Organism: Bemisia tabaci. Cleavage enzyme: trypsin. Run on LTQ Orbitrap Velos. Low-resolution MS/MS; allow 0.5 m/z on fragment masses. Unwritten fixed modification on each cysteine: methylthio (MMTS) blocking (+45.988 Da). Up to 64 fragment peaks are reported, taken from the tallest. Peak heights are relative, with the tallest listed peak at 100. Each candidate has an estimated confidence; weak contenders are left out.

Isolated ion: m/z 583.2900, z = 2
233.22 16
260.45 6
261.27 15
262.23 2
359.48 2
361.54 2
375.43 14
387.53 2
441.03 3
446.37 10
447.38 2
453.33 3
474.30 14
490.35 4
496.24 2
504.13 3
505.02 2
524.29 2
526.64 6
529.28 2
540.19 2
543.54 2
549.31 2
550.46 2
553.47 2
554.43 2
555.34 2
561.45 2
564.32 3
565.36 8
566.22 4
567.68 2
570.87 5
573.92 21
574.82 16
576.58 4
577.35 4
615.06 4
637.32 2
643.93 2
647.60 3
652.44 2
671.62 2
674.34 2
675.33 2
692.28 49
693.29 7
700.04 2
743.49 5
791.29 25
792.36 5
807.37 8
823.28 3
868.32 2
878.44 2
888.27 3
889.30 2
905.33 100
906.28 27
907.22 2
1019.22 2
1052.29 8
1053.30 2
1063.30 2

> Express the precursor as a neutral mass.
In daltons, 1164.565, from (m/z − 1.00728) × 2.

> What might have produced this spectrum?
IFNVDSDDLK, probability 99%

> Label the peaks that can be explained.
y8 = 905.33, y6 = 692.28, b7 or y7 = 791.29, a2 = 233.22, b2 = 261.27, y3 or b3 = 375.43, b4 = 474.30, a4 = 446.37, y6 isotope = 693.29, y5 = 577.35, y4 = 490.35, y8++ = 453.33

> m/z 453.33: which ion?
m/z 453.33, ion y8++, the last 8 residues (NVDSDDLK), charge 2+.